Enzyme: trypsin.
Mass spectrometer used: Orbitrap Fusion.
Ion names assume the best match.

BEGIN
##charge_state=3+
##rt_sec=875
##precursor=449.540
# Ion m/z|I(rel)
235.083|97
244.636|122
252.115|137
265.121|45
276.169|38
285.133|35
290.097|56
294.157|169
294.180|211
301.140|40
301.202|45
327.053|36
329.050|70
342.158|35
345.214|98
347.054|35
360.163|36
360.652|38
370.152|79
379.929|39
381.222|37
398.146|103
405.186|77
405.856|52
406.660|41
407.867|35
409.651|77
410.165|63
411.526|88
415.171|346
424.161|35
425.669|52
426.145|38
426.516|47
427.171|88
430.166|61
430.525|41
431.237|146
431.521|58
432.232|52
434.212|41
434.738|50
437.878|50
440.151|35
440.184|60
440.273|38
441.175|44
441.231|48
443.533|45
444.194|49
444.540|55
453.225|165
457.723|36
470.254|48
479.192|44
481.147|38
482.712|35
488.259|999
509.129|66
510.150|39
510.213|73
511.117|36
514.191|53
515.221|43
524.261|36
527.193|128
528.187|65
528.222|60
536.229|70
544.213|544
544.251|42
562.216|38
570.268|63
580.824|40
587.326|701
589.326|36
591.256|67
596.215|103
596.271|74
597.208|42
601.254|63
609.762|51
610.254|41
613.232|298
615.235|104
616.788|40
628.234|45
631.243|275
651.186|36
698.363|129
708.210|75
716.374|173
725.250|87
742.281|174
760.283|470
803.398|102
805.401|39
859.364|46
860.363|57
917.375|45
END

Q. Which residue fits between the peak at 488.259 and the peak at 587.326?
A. The match is valine (V): gap 99.067, residue mass 99.068.

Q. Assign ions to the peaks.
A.
- y2, 294.180
- y3, 431.237
- y4, 488.259
- y4²⁺, 244.636
- y5, 587.326
- y6, 716.374
- y7, 803.398
- y10²⁺, 616.788
- y10³⁺, 411.526
- b3, 415.171
- b4, 544.213
- b5, 631.243
- b6, 760.283
- b7, 859.364
- y2-H2O, 276.169
- y6-H2O, 698.363
- y8-H2O²⁺, 457.723
- b2-NH3, 235.083
- b3-NH3, 398.146
- b4-NH3, 527.193
- b5-H2O, 613.232
- b6-H2O, 742.281
- p-H2O³⁺, 443.533
- internal-HF, 285.133
- internal-VGH, 294.157

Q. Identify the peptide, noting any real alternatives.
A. NHYESEVGHFK
P(correct): 0.99